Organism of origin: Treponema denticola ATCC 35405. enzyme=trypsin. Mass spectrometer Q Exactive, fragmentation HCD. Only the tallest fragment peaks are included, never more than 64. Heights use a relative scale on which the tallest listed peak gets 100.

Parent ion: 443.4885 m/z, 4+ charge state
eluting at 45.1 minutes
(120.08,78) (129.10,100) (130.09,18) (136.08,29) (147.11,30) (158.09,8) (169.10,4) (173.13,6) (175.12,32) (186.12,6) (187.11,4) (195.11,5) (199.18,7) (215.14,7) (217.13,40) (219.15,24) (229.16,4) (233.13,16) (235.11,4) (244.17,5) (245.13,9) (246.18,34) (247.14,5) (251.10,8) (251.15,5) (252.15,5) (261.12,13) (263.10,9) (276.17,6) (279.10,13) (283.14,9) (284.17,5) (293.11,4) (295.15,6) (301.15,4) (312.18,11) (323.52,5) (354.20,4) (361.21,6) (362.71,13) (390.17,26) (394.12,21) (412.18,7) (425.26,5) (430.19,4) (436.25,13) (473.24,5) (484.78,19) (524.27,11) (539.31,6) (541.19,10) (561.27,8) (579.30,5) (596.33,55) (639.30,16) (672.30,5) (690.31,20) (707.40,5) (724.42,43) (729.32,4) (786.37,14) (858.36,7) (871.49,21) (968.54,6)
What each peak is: 175.12 is y1, 312.18 is y2, 425.26 is y3, 539.31 is y4, 596.33 is y5, 724.42 is y6, 362.71 is y6²⁺, 871.49 is y7, 436.25 is y7²⁺, 968.54 is y8, 484.78 is y8²⁺, 323.52 is y8³⁺, 301.15 is b3, 561.27 is b5, 690.31 is b6, 158.09 is y1-NH3, 295.15 is y2-NH3, 579.30 is y5-NH3, 707.40 is y6-NH3, 354.20 is y6-NH3²⁺, 283.14 is b3-H2O, 672.30 is b6-H2O, 786.37 is b7-NH3, 186.12 is GK internal, 217.13 is PF-CO internal, 233.13 is PY-CO internal, 245.13 is PF internal, 251.15 is IH internal, 261.12 is PY internal, 276.17 is FK internal, 293.11 is YE internal, 390.17 is PYE internal, 120.08 is imm F, 136.08 is imm Y
Call: DGKPYEIPFKGNIHR [0.99]
PTMs: none | Calculated monoisotopic mass: 1769.9213 Da | Backbone bonds with an ion: 11 of 14 | Protein: Flagellar filament outer layer protein FlaA, putative (TDE_1408, Q73MU9) | Position in protein: 108-122 | Taxon: Treponema denticola | Order not fixed by the main ion series: D1-K3, P4-Y5